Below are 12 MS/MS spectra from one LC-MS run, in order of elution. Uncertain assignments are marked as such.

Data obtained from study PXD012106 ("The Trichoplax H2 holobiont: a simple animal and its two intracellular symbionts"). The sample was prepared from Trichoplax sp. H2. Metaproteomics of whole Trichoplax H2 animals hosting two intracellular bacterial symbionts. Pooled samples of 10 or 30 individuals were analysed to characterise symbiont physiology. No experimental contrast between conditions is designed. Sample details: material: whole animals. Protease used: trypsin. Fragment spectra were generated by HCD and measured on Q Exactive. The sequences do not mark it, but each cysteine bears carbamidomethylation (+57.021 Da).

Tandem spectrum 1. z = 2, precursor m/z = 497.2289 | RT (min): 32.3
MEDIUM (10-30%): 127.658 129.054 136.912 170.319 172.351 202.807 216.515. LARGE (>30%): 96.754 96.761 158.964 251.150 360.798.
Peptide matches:
#1 LHHSDDNR (prob. 60%)
#2 other (prob. 40%)
Annotated peaks: 251.150 = b_2

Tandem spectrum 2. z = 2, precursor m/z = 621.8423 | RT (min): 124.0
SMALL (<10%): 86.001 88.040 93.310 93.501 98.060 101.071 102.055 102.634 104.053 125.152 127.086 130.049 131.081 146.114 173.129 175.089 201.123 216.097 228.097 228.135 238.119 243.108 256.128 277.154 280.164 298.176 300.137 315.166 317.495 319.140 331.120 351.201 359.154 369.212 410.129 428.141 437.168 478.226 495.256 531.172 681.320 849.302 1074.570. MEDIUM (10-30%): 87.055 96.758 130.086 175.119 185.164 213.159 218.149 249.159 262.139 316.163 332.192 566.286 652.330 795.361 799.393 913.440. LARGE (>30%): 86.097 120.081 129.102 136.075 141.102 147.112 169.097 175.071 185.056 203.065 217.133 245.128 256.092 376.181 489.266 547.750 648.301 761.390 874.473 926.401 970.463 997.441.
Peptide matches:
#1 APSLLISQNSGR (prob. 99%)
Intensity explained: 25%
Annotated peaks: 175.119 = y_1; 648.301 = y_6; 761.390 = y_7; 874.473 = y_8; 169.097 = b_2; 256.128 = b_3; 369.212 = b_4; 238.119 = b_3-H2O; 351.201 = b_4-H2O; 141.102 = a_2; 228.135 = a_3; 280.164 = internal PSL-H2O; 298.176 = internal PSL; 86.097 = immonium L/I; 87.055 = immonium N; 101.071 = immonium Q
Likely interfering peptide: FPAMNDAYNAK (2+, m/z 621.28): 147.112 = y_1; 218.149 = y_2; 245.128 = b_2; 316.163 = b_3; 332.192 = y_3; 495.256 = y_4; 681.320 = y_6; 795.361 = y_7; 926.401 = y_8; 997.441 = y_9

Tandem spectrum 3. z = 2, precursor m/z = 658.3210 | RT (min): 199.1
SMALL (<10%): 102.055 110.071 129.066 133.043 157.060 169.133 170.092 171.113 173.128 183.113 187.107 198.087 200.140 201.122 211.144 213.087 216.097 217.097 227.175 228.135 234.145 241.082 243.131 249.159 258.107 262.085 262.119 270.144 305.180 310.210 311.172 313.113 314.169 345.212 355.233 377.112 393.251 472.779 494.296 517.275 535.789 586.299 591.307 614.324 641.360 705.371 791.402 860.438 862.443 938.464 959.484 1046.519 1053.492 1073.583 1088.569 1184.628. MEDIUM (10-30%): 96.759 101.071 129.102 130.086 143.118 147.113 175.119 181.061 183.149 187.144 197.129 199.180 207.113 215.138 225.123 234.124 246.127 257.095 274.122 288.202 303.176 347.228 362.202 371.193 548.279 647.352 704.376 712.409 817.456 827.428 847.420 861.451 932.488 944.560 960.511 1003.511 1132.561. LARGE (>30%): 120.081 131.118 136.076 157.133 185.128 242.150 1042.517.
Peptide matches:
#1 LCSQDAFFSIK (prob. 99%)
Intensity explained: 20%
Annotated peaks: 147.113 = y_1; 347.228 = y_3; 494.296 = y_4; 641.360 = y_5; 827.428 = y_7; 1042.517 = y_9; 274.122 = b_2; 129.102 = y_1-H2O; 130.086 = y_1-NH3; 938.464 = y_8-NH3; 246.127 = a_2; 101.071 = immonium Q; 120.081 = immonium F; 133.043 = immonium C(cam)
Likely interfering peptide: AIEADGLVWGASK (2+, m/z 658.85): 185.128 = b_2; 234.145 = y_2; 305.180 = y_3; 314.169 = b_3; 362.202 = y_4; 548.279 = y_5; 647.352 = y_6; 817.456 = y_8; 1003.511 = y_10; 1132.561 = y_11

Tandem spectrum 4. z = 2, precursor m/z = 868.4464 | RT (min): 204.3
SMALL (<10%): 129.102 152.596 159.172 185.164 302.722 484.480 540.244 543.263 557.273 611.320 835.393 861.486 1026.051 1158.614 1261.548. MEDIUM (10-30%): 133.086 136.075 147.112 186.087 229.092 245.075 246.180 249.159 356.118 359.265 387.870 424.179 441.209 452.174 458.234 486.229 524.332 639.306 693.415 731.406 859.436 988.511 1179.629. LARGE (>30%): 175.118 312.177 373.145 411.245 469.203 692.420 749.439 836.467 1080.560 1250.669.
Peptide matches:
#1 GSNNIAVGYDEGSILVK (prob. 90%)
Intensity explained: 48%
Annotated peaks: 147.112 = y_1; 246.180 = y_2; 359.265 = y_3; 1080.560 = y_10; 1179.629 = y_11; 1250.669 = y_12; 373.145 = b_4; 486.229 = b_5; 557.273 = b_6; 129.102 = y_1-H2O; 356.118 = b_4-NH3; 469.203 = b_5-NH3; 540.244 = b_6-NH3; 639.306 = b_7-NH3; 458.234 = a_5; 859.436 = parent-H2O^2; 229.092 = internal NN; 245.075 = internal DE; 136.075 = immonium Y

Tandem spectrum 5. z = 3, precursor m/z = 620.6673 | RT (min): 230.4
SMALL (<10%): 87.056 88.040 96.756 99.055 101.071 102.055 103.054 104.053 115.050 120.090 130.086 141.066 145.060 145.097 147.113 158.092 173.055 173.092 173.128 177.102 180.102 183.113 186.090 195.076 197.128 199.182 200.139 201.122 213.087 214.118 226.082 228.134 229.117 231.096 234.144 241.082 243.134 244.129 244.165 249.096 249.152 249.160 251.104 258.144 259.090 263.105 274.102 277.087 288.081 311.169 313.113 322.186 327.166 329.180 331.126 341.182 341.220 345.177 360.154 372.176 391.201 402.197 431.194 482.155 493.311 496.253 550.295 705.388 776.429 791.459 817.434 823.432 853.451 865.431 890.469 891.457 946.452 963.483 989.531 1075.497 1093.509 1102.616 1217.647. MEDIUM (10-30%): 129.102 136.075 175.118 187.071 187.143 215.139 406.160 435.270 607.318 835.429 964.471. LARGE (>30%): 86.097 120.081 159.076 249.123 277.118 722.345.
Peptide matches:
#1 DASGVTLNLVNAPDFAKK (prob. 99%)
Intensity explained: 38%
Annotated peaks: 147.113 = y_1; 493.311 = y_4; 705.388 = y_6; 776.429 = y_7; 890.469 = y_8; 989.531 = y_9; 1102.616 = y_10; 187.071 = b_2; 274.102 = b_3; 331.126 = b_4; 129.102 = y_1-H2O; 130.086 = y_1-NH3; 313.113 = b_4-H2O; 853.451 = b_9-H2O; 88.040 = a_1; 159.076 = a_2; 244.129 = internal SGV; 258.144 = internal GVT; 311.169 = internal TLN-H2O; 329.180 = internal TLN; 341.220 = internal LNL; 345.177 = internal SGVT; 360.154 = internal PDF; 431.194 = internal APDF; 86.097 = immonium L/I; 87.056 = immonium N; 120.081 = immonium F

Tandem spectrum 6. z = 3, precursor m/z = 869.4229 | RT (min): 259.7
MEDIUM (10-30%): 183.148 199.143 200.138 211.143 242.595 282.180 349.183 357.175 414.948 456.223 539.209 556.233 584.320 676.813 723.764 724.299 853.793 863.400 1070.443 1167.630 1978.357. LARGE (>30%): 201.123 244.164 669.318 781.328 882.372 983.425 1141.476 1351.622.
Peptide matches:
#1 TVLSWPSQENLPIASTTGSQCSSR (prob. 90%)
Intensity explained: 70%
Annotated peaks: 349.183 = y_3; 724.299 = y_6; 781.328 = y_7; 882.372 = y_8; 983.425 = y_9; 1070.443 = y_10; 1141.476 = y_11; 1351.622 = y_13; 201.123 = b_2; 183.148 = internal LP-CO; 211.143 = internal LP; 282.180 = internal PIA; 357.175 = internal ENL; 556.233 = internal PSQEN; 669.318 = internal PSQENL

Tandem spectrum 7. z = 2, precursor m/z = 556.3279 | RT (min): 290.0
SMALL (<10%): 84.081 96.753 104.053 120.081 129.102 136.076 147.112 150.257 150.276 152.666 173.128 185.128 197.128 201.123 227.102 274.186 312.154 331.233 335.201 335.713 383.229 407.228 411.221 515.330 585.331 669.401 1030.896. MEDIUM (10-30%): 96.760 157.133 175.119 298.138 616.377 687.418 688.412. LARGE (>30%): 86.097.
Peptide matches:
#1 [Gln->pyro-Glu]-QISLATQLVR (prob. 99%)
Intensity explained: 63%
Annotated peaks: 175.119 = y_1; 274.186 = y_2; 515.330 = y_4; 616.377 = y_5; 687.418 = y_6; 312.154 = b_3; 669.401 = y_6-H2O; 335.201 = y_6-H2O^2; 407.228 = b_4-H2O; 197.128 = a_2; 157.133 = internal LA-CO; 173.128 = internal IS-CO; 185.128 = internal LA; 201.123 = internal IS; 86.097 = immonium L/I

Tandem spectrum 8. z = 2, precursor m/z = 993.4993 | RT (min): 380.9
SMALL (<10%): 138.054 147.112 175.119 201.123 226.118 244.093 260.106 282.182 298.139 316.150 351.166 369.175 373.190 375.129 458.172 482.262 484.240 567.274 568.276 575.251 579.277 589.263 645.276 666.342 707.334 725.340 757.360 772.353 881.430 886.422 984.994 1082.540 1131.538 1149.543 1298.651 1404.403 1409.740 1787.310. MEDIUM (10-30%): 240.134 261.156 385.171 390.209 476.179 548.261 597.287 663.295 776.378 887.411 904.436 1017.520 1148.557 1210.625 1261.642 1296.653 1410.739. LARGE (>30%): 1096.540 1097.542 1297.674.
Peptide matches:
#1 [Gln->pyro-Glu]-QKELDQLMLQLDGTENK (prob. 99%)
Intensity explained: 40%
Annotated peaks: 147.112 = y_1; 261.156 = y_2; 548.261 = y_5; 663.295 = y_6; 776.378 = y_7; 904.436 = y_8; 1017.520 = y_9; 1148.557 = y_10; 1261.642 = y_11; 240.134 = b_2; 369.175 = b_3; 482.262 = b_4; 597.287 = b_5; 725.340 = b_6; 1082.540 = b_9; 1210.625 = b_10; 645.276 = y_6-H2O; 886.422 = y_8-H2O; 887.411 = y_8-NH3; 1131.538 = y_10-NH3; 351.166 = b_3-H2O; 579.277 = b_5-H2O; 707.334 = b_6-H2O; 984.994 = parent-NH3^2; 373.190 = internal QLM

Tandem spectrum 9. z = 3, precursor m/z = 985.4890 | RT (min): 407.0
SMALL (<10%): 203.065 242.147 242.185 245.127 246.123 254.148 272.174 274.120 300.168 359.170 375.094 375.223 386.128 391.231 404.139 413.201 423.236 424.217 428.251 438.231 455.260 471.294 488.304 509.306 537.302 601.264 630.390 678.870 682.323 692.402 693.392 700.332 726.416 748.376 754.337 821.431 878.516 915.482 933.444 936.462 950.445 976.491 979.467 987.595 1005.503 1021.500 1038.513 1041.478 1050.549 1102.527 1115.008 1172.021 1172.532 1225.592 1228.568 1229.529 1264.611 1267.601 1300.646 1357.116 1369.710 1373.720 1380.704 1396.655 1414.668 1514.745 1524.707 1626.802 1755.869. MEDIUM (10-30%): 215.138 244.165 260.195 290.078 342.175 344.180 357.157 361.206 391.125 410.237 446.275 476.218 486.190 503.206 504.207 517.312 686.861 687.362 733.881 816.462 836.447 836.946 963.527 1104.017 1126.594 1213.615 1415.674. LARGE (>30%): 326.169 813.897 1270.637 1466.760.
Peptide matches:
#1 KLGEALNFSENNLQEFDKETSHFTR (prob. 90%)
Intensity explained: 12%
Annotated peaks: 423.236 = y_3; 748.376 = y_6; 1005.503 = y_8; 1267.601 = y_10; 1396.655 = y_11; 1524.707 = y_12; 933.444 = y_15^2; 1041.478 = y_17^2; 1115.008 = y_18^2; 1172.021 = y_19^2; 1228.568 = y_20^2; 1357.116 = y_23^2; 242.185 = b_2; 428.251 = b_4; 726.416 = b_7; 1104.017 = b_19^2; 1102.527 = y_9-H2O; 754.337 = y_12-NH3^2; 410.237 = b_4-H2O; 979.467 = parent-H2O^3; 1172.532 = y_19^2 isotope

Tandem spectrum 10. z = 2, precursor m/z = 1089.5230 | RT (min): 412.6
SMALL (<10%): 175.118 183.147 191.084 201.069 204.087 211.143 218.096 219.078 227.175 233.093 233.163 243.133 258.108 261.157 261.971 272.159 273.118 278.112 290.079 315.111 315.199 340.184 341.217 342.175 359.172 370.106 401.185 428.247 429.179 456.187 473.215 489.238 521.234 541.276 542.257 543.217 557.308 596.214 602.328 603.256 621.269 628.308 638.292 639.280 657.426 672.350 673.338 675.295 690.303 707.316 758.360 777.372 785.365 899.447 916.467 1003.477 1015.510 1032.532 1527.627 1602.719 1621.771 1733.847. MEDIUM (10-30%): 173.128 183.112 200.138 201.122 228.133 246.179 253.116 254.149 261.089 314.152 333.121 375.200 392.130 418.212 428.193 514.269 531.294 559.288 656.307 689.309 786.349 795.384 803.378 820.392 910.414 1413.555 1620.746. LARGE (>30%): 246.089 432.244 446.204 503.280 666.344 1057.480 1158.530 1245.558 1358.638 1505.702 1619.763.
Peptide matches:
#1 LSMNLNFLSTFDEYAGEVK (prob. 99%)
Intensity explained: 73%
Annotated peaks: 246.179 = y_2; 432.244 = y_4; 503.280 = y_5; 666.344 = y_6; 795.384 = y_7; 910.414 = y_8; 1057.480 = y_9; 1158.530 = y_10; 1245.558 = y_11; 1358.638 = y_12; 1505.702 = y_13; 1619.763 = y_14; 201.122 = b_2; 446.204 = b_4; 559.288 = b_5; 673.338 = b_6; 820.392 = b_7; 777.372 = y_7-H2O; 1602.719 = y_14-NH3; 183.112 = b_2-H2O; 314.152 = b_3-H2O; 428.193 = b_4-H2O; 429.179 = b_4-NH3; 541.276 = b_5-H2O; 542.257 = b_5-NH3; 656.307 = b_6-NH3; 803.378 = b_7-NH3; 916.467 = b_8-NH3; 1003.477 = b_9-NH3; 173.128 = a_2; 418.212 = a_4; 531.294 = a_5; 191.084 = internal SM-CO; 200.138 = internal NL-CO; 201.069 = internal SM-H2O; 218.096 = internal MN-CO; 219.078 = internal SM; 228.133 = internal NL; 233.163 = internal FL-CO; 246.089 = internal MN; 258.108 = internal AGE; 261.157 = internal FL; 315.111 = internal SMN-H2O; 333.121 = internal SMN; 342.175 = internal NLN; 359.172 = internal MNL; 375.200 = internal LNF; 473.215 = internal MNLN

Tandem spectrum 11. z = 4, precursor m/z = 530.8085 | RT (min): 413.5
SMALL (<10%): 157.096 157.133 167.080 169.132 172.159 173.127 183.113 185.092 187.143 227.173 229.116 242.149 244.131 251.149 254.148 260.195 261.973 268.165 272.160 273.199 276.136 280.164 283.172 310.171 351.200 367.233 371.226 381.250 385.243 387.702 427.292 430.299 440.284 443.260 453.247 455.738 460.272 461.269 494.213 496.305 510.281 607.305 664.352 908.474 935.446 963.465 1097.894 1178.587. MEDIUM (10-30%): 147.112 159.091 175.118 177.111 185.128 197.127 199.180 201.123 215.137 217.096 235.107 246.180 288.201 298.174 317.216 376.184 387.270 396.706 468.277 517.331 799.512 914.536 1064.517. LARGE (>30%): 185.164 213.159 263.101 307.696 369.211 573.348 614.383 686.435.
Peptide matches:
#1 VLITAADVLHSWTVPSLAVK (prob. 90%)
Intensity explained: 44%
Annotated peaks: 147.112 = y_1; 246.180 = y_2; 317.216 = y_3; 430.299 = y_4; 517.331 = y_5; 614.383 = y_6; 307.696 = y_6^2; 213.159 = b_2; 427.292 = b_4; 185.164 = a_2; 254.148 = internal SLA-H2O; 272.160 = internal SLA; 280.164 = internal TVP-H2O; 298.174 = internal TVP; 369.211 = internal PSLA; 371.226 = internal SLAV; 468.277 = internal PSLAV; 159.091 = immonium W

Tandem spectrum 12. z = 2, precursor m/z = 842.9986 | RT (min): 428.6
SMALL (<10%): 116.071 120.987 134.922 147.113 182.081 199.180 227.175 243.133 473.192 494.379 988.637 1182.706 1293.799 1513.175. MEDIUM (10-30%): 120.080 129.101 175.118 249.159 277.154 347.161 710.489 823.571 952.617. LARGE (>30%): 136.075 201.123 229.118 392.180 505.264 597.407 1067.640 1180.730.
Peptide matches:
#1 DIYIIDEILPVIIR (prob. 99%)
Intensity explained: 85%
Annotated peaks: 175.118 = y_1; 597.407 = y_5; 710.489 = y_6; 823.571 = y_7; 952.617 = y_8; 1067.640 = y_9; 1180.730 = y_10; 1293.799 = y_11; 229.118 = b_2; 392.180 = b_3; 505.264 = b_4; 201.123 = a_2; 199.180 = internal II-CO; 227.175 = internal II; 243.133 = internal EI; 249.159 = internal IY-CO; 277.154 = internal IY; 136.075 = immonium Y